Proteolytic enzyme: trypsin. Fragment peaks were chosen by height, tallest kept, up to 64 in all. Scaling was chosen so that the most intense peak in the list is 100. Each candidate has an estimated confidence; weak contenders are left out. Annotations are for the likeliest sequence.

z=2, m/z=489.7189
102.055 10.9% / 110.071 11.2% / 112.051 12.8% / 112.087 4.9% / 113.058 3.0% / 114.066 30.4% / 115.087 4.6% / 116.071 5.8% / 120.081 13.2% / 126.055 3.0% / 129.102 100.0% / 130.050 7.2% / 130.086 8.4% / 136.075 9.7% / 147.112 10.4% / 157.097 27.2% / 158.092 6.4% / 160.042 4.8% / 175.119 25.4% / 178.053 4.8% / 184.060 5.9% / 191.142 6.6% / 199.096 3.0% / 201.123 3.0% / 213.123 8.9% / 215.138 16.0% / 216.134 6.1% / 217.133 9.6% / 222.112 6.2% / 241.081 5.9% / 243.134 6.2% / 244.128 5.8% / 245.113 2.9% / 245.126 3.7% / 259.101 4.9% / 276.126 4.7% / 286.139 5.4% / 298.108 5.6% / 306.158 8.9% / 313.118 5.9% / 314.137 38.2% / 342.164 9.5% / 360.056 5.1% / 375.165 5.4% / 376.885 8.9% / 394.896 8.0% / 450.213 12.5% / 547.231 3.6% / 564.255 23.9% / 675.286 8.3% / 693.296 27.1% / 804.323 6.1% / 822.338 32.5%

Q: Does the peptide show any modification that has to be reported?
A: Yes. The peptide carries the following: carbamylation on the N-terminus.

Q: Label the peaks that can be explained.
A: 175.119 -> y1 +R; 306.158 -> y2 +M; 450.213 -> y4 +GS; 564.255 -> y5 +N; 693.296 -> y6 +E; 822.338 -> y7 +E; 157.097 -> b1 +[Carbamyl]-I; 286.139 -> b2 +E; 804.323 -> b7; 158.092 -> y1-17; 547.231 -> y5-17; 675.286 -> y6-18; 129.102 -> a1; 259.101 -> internal NGS; 102.055 -> imm(E); 112.087 -> imm(R-17)

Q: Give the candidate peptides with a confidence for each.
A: [Carbamyl]-IEENGSMR
Assignment confidence: probable, 90%

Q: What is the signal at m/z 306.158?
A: The ion at m/z 306.158 is y2, corresponding to the last 2 residues (MR), charge 1+.

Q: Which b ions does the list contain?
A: b1, b2 and b7.

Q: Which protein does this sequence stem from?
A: Major urinary protein (P02761), residues 51 to 58; number of other genes with the same peptide: 17.